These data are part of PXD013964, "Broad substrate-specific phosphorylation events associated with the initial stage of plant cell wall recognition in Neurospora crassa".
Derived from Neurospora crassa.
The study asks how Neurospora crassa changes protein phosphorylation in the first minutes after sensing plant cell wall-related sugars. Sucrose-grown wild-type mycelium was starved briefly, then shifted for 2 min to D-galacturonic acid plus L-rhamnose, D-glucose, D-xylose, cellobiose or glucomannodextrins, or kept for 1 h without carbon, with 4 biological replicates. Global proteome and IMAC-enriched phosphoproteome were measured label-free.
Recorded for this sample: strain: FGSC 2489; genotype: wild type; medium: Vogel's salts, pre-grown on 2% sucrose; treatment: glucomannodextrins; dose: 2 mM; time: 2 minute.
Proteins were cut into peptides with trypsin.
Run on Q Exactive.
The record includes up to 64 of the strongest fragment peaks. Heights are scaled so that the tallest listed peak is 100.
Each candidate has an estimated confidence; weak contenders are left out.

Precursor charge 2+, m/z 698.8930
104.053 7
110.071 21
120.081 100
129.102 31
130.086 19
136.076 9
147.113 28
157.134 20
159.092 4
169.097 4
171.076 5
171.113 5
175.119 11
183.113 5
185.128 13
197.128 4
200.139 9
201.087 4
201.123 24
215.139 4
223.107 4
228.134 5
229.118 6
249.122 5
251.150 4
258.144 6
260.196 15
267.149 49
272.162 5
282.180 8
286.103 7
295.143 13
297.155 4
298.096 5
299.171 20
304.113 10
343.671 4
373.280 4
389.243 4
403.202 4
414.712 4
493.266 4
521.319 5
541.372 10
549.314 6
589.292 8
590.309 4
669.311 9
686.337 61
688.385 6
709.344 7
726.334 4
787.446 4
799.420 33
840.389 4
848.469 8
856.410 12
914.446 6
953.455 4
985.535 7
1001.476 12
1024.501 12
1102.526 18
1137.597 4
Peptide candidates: {"AINLHC(cam)FPALLK": 0.99}
Intensity explained: 50% | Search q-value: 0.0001 | Protein match: Exportin-1 (NCU01820, Q7RWC2)
Ions assigned:
110.071 imm H
120.081 imm F
129.102 y1-H2O+
130.086 y1-NH3+
147.113 y1+
157.134 a2+
169.097 internal PA
185.128 b2+
200.139 internal IN-CO
228.134 internal IN
251.150 internal LH
260.196 y2+
282.180 internal PAL
298.096 internal HC(cam)
299.171 b3+
373.280 y3+
493.266 y8++
521.319 a5+
541.372 y5+
549.314 b5+
709.344 b6+
848.469 y7+
856.410 b7+
953.455 b8+
985.535 y8+
1024.501 b9+
1137.597 b10+